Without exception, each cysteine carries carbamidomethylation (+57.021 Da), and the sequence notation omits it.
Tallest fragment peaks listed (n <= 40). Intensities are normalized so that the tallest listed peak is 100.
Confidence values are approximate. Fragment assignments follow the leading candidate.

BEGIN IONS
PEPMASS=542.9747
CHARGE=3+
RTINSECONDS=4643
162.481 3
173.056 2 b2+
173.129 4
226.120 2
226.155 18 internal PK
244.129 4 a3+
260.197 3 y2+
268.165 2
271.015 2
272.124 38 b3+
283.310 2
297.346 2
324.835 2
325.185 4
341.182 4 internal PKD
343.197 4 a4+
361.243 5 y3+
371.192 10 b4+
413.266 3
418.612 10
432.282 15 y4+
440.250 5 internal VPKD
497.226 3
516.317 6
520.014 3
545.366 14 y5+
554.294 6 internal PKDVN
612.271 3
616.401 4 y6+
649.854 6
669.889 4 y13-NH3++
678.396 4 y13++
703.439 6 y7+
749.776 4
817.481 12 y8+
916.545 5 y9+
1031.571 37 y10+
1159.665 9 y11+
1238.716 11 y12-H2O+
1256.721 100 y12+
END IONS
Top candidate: GDVVPKDVNSAIATIK
Chance of being right: 99%
Other candidates: none close
Mods: none | Calculated mass: 1625.8988 Da | Precursor mass error: +2.1 ppm | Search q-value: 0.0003 | Precursor neutral mass: 1625.902 Da | Order not shown by the fragments: G1-D2, I15-K16

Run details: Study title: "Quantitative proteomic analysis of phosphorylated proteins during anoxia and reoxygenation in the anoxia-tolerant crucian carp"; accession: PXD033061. The sample comes from Carassius carassius. Sample details: material: brain; extract: phosphopeptides (TiO2 enrichment). Protease: trypsin. Analysis was carried out on Q Exactive.